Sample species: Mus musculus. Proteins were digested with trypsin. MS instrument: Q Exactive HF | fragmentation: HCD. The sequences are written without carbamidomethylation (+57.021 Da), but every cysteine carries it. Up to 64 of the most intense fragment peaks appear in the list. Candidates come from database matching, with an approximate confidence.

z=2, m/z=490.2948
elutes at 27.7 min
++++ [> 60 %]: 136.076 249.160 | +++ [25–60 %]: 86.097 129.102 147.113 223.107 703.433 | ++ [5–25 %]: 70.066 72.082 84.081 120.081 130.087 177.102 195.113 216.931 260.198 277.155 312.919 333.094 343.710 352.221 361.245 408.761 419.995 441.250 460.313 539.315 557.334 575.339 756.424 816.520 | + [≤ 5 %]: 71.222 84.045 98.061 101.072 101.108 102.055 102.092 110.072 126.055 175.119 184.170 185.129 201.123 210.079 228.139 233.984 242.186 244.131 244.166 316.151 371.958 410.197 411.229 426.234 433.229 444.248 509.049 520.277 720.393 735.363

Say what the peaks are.
y1 +K: 147.113
y2 +L: 260.198
y3 +T: 361.245
y4 +V: 460.313
y5 +D: 575.339
y6 +K: 703.433
y6(2+): 352.221
y7 +L: 816.520
y7(2+): 408.761
b2 +YL: 277.155
b4 +KD: 520.277
b6 +VT: 720.393
y1-H2O: 129.102
y1-NH3: 130.087
y2-H2O: 242.186
y5-H2O: 557.334
y6-NH3(2+): 343.710
a2: 249.160
int(VT): 201.123
int(KD): 244.131
int(DVT): 316.151
int(KDVT): 444.248
Imm-V: 72.082
Imm-K-NH3: 84.081
Imm-L/I: 86.097
Imm-K: 101.108
Imm-Y: 136.076

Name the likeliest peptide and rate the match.
YLKDVTLK
Confidence: high

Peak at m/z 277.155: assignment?
That's b2 at m/z 277.155, in other words the first 2 residues (YL), charge 1+.

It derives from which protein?
Large ribosomal subunit protein uL22 (Rpl17, Q9CPR4), residues 47 to 54; it is shared, with other genes numbering 2.